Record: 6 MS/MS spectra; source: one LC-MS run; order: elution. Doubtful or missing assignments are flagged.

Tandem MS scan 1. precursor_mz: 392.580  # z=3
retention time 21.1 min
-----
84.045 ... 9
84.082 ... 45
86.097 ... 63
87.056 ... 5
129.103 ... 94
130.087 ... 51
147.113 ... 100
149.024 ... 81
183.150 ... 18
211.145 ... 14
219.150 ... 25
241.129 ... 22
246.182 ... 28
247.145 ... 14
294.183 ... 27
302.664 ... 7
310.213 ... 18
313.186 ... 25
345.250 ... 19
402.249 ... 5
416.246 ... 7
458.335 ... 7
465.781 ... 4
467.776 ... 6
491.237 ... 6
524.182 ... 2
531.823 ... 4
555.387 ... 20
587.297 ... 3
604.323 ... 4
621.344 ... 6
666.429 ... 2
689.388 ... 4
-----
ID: LKHNQPIVVK
ID confidence: 0.99
Precursor neutral mass: 1174.718 Da
Order not shown by the fragments: H3-N4
Labelled peaks:
ion	m/z
y(1)	147.113
y(2)	246.182
y(3)	345.250
y(4)	458.335
y(5)	555.387
y(8)²⁺	467.776
y(9)²⁺	531.823
b(4)²⁺	247.145
b(5)	621.344
b(7)²⁺	416.246
b(8)²⁺	465.781
y(1)-H2O	129.103
y(1)-NH3	130.087
b(5)-NH3	604.323
b(5)-NH3²⁺	302.664
int. PI-CO	183.150
int. PI	211.145
int. PIV	310.213
Q-NH3 immonium	84.045
K-NH3 immonium	84.082
L/I immonium	86.097
N immonium	87.056

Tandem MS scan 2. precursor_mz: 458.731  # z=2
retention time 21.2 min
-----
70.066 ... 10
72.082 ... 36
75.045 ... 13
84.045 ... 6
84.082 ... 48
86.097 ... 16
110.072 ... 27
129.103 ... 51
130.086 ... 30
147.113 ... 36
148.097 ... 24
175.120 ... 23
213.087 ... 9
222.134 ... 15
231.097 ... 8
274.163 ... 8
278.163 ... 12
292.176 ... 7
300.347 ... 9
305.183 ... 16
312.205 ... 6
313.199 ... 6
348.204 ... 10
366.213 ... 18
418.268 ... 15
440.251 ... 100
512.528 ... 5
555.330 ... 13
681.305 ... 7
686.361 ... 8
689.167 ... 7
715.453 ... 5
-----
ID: ETMHLSAK
ID confidence: 0.99
Precursor neutral mass: 915.447 Da
Order not shown by the fragments: E1-T2, S6-A7
Labelled peaks:
ion	m/z
y(1)	147.113
y(3)	305.183
y(4)	418.268
y(5)	555.330
y(5)²⁺	278.163
y(6)	686.361
b(2)	231.097
y(1)-H2O	129.103
y(1)-NH3	130.086
b(2)-H2O	213.087
b(6)-H2O	681.305
E-H2O immonium	84.045
K-NH3 immonium	84.082
L/I immonium	86.097
H immonium	110.072

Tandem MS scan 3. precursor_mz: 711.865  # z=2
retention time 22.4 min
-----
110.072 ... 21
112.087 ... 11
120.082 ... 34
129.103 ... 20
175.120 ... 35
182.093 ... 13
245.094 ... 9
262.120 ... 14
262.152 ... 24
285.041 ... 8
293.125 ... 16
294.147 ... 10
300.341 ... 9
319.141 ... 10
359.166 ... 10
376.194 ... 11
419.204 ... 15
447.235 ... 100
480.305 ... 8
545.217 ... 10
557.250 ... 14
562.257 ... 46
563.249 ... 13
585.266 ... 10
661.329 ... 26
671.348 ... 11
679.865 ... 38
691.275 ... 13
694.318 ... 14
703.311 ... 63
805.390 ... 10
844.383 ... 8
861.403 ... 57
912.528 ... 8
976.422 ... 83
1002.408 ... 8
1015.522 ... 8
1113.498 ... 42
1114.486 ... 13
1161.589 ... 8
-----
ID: FNGQTTRPINM(+15.99)K
ID confidence: 0.90
Precursor neutral mass: 1421.715 Da
Order not shown by the fragments: F1-N2, Q4-R7, P8-I9, M11-K12
Labelled peaks:
ion	m/z
y(2)	294.147
y(10)	1161.589
b(2)	262.120
b(3)	319.141
b(7)	805.390
b(9)	1015.522
y(1)-H2O	129.103
b(2)-NH3	245.094
R-NH3 immonium	112.087
F immonium	120.082

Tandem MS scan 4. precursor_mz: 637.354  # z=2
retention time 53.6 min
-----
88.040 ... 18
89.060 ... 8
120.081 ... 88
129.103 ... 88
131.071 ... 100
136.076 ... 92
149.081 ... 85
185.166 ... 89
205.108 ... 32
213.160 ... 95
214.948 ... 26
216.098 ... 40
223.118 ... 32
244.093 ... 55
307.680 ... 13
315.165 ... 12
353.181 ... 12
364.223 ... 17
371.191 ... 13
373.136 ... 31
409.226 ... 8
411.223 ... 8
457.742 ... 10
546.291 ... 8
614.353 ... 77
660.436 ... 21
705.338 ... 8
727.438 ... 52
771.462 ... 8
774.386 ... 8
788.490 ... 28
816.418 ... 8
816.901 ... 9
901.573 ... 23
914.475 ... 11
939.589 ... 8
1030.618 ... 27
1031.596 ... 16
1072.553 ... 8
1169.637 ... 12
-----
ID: NEEIQSSLILK
ID confidence: 0.90
Precursor neutral mass: 1272.693 Da
Order not shown by the fragments: N1-E2, S6-K11
Labelled peaks:
ion	m/z
y(6)	660.436
y(7)	788.490
y(8)	901.573
y(9)	1030.618
b(2)	244.093
b(3)	373.136
y(1)-H2O	129.103
y(7)-NH3	771.462
a(2)	216.098

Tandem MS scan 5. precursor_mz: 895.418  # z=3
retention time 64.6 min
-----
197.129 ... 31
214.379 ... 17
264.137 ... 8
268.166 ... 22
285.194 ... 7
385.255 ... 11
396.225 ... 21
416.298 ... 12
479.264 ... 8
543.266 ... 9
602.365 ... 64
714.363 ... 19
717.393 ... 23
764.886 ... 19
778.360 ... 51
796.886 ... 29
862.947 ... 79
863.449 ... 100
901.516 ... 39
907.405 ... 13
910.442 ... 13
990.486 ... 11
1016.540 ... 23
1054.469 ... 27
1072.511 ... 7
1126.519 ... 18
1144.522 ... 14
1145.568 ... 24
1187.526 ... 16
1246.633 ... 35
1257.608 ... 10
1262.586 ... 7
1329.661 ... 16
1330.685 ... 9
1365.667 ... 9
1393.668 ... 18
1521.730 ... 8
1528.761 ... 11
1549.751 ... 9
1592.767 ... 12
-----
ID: AYHEQLSVSEITNSAFEPANM(+15.99)MAK
ID confidence: 0.30
Close rivals: AYHEQLSVSEITNSAFEPANMM(+15.99)AK 0.30
These differ only in where the modification sits.
Precursor neutral mass: 2683.232 Da
Labelled peaks under the best match:
ion	m/z
y(7)	778.360
y(8)	907.405
y(9)	1054.469
b(10)	1144.522
b(11)	1257.608
y(7)-CH4SO	714.363
y(12)-CH4SO	1262.586
b(8)-H2O	910.442
b(10)-H2O	1126.519

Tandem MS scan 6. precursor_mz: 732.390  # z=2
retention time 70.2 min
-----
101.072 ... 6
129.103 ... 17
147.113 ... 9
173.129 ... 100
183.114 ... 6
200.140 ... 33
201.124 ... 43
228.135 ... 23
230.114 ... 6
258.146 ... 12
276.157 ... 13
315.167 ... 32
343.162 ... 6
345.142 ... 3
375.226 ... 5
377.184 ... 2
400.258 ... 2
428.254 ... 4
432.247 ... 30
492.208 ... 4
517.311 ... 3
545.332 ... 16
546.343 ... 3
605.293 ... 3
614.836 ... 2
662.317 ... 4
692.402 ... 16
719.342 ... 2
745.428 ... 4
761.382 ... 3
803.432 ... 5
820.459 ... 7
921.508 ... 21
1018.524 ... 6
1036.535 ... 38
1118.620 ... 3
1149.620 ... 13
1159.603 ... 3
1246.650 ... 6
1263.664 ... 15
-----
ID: SLNLDTQFLGVEK
ID confidence: 0.99
Precursor neutral mass: 1462.765 Da
Order not shown by the fragments: S1-L2
Labelled peaks:
ion	m/z
y(1)	147.113
y(2)	276.157
y(3)	375.226
y(4)	432.247
y(5)	545.332
y(6)	692.402
y(7)	820.459
y(8)	921.508
y(9)	1036.535
y(10)	1149.620
y(11)	1263.664
b(2)	201.124
b(3)	315.167
b(4)	428.254
y(1)-H2O	129.103
y(2)-H2O	258.146
y(7)-NH3	803.432
y(9)-H2O	1018.524
b(2)-H2O	183.114
a(2)	173.129
a(4)	400.258
int. LN-CO	200.140
int. LN	228.135
int. TQ	230.114
int. NLD	343.162
int. DTQ	345.142
int. TQF	377.184
int. DTQF	492.208
Q immonium	101.072

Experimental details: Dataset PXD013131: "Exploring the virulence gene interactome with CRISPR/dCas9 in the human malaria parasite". Derived from Plasmodium falciparum 3D7. Formaldehyde cross-linked ring-stage parasites, nuclear chromatin sonicated, anti-HA immunoprecipitation of dCas9-3HA, on-bead trypsin/LysC digestion, C18 StageTip desalting; nanoLC-MS/MS data-dependent label-free on Q Exactive HF-X. Sample details: strain: 3D7. Proteolysis was carried out with trypsin. Instrument used: Q Exactive HF-X. Fragmentation used: HCD.